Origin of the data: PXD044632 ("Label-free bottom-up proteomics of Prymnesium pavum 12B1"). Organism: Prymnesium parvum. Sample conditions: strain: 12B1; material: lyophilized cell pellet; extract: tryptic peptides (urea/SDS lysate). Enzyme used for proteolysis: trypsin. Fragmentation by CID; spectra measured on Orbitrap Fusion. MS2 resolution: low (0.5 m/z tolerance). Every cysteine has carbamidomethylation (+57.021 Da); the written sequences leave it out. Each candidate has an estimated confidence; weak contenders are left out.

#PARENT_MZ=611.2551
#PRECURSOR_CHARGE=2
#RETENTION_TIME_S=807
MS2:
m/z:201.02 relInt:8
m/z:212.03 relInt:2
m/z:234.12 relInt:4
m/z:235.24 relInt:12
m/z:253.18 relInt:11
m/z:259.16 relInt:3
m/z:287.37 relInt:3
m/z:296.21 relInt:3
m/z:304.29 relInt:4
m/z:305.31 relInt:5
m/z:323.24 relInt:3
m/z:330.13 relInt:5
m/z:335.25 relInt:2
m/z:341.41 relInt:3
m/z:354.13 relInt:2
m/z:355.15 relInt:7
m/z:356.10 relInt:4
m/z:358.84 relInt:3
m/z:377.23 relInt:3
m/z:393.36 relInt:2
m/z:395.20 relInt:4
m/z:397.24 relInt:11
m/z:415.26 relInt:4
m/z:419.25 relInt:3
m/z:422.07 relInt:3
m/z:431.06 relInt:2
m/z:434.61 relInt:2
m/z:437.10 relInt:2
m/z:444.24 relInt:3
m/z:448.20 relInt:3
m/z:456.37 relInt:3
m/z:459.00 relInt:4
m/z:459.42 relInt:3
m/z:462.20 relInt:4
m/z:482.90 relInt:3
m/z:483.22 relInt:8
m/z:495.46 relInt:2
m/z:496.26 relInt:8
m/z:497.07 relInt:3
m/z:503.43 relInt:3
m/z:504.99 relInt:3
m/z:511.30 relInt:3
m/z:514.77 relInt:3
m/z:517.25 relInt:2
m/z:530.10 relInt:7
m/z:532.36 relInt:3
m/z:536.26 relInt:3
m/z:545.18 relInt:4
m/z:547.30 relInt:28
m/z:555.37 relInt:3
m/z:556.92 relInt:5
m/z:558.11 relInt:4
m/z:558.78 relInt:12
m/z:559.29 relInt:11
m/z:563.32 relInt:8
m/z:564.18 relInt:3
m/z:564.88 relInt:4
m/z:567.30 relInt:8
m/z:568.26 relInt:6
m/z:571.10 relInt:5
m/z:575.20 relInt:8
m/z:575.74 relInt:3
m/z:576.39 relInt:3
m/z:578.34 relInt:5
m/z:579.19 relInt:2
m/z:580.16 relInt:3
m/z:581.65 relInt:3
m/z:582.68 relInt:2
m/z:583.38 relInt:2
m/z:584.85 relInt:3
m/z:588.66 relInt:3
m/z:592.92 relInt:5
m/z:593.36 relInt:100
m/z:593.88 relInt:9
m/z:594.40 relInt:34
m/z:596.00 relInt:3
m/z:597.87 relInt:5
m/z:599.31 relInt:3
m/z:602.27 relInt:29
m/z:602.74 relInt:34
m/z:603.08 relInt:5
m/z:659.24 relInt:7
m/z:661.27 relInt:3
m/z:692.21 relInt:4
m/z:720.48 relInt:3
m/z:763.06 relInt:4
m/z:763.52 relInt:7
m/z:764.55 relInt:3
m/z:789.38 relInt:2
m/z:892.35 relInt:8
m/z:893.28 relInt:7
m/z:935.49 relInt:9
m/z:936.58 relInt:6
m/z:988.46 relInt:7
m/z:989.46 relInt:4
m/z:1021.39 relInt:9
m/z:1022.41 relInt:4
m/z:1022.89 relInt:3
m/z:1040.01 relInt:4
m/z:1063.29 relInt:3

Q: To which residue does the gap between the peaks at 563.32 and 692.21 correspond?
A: The interval measures 128.89 and matches glutamate (E), residue mass 129.04.

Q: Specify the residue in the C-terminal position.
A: Residue: lysine (K).

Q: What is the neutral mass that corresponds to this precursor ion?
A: In daltons, 1220.496, from (m/z − 1.00728) × 2.

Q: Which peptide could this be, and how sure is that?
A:
#1 AEEEAEEEASK - 0.99

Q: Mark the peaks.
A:
* 602.27 = precursor-H2O++
* 1021.39 = y9+
* 892.35 = y8+
* 563.32 = y5+
* 201.02 = b2+
* 659.24 = b6+
* 988.46 = b9+
* 530.10 = b5+
* 330.13 = b3+
* 305.31 = y3+
* 234.12 = y2+
* 1022.41 = y9+ 13C
* 692.21 = y6+
* 989.46 = b9+ 13C
* 564.18 = y5+ 13C

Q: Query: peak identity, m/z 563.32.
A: mz=563.32; ion=y5+; description=the last 5 residues (EEASK), charge 1+

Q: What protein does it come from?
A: C2 domain-containing protein (AB1Y20_005430, A0AB34J496), residues 487 to 497.

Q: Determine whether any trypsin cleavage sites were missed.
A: The peptide contains none.